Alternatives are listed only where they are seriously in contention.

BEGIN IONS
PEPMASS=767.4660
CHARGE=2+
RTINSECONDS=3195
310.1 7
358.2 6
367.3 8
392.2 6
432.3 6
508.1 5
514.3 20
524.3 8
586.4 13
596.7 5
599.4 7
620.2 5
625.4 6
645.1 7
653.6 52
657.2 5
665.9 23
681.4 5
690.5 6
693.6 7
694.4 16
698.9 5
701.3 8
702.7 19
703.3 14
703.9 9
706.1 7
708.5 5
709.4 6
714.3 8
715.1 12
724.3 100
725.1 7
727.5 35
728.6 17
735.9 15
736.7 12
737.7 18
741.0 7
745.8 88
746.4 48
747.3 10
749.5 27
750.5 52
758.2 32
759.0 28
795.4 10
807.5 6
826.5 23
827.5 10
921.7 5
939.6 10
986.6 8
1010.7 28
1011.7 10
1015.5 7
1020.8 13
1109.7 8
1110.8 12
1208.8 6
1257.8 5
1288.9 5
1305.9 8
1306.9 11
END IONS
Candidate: (+43.01)-GKPVVAIVGRPNVGK
Certainty: medium, 80%
Alternative assignments: anything else - very low, 20%
Interpreted peaks:
y5+	514.3
b5+	524.3
y13++	653.6
b7-H2O+	690.5
b7+	708.5
y7+	727.5
y7+ 13C	728.6
precursor-H2O++	758.2
b8+	807.5
y8+	826.5
y8+ 13C	827.5
y9-H2O+	921.7
y9+	939.6
y10+	1010.7
y10+ 13C	1011.7
b10+	1020.8
y11+	1109.7
y12+	1208.8
y13-NH3+	1288.9
y13+	1305.9

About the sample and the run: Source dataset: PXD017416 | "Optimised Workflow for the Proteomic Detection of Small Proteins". This one is from Bacillus subtilis subsp. subtilis str. 168. The digestion used trypsin. Fragmentation type: CID. Fragment masses are of low resolution, good to about 0.5 m/z.